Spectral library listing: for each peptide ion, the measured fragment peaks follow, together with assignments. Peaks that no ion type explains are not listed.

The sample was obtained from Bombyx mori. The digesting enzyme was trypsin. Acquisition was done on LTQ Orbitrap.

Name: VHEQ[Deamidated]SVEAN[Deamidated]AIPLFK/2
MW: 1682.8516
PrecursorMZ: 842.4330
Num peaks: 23
294.181 6 y2
495.219 5 b4
504.317 100 y4
617.404 8 y5
663.310 14 b6-H2O
681.319 21 b6
688.440 14 y6
792.345 6 b7-H2O
792.898 14 y14++
803.464 17 y7
810.360 15 b7
874.501 22 y8
881.395 8 b8
996.428 18 b9
1003.545 39 y9
1067.463 20 b10
1102.618 9 y10
1162.541 7 b11-H2O
1180.547 98 b11
1189.646 17 y11
1318.691 15 y12
1429.715 5 y13-H2O
1447.732 28 y13
Match confidence: 99%